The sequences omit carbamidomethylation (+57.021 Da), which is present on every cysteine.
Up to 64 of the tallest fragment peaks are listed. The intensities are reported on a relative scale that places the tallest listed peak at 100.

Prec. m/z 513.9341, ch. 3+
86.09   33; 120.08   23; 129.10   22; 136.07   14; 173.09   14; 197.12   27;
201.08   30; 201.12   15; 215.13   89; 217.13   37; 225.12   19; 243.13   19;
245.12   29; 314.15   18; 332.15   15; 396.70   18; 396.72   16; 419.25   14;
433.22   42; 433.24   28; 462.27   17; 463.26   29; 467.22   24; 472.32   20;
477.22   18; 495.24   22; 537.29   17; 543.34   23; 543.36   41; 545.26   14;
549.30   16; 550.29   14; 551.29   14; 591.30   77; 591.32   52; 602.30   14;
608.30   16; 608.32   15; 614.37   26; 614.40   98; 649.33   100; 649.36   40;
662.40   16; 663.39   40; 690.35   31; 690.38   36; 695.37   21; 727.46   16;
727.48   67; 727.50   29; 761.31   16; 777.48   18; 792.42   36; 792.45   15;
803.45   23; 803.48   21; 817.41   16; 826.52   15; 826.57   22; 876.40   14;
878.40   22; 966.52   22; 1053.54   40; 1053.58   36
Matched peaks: y4 (419.25), y6 +GD (591.30), y8 +LV (803.45), y10 +SY (1053.54), y12(2+) +PF (649.33), y12(3+) (433.22), b2 +EI (243.13), b2-H2O (225.12), a2 (215.13)
Best candidate: EIPFSYLVGDSGKK
Match probability: 90%
Calculated monoisotopic mass: 1538.7981 Da
Mass error: -11.4 ppm
Explained intensity: 24%
Organism: Homo sapiens
Order taken from the database: E1-I2, P3-F4, S5-Y6, L7-V8, G9-D10, S11-K14

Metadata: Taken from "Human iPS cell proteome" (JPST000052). The sample derives from Homo sapiens. Experimental condition: strain: 201B7 (induced pluripotent stem cell line); material: cells. Proteolysis was carried out with trypsin. MS/MS acquired on TripleTOF 5600.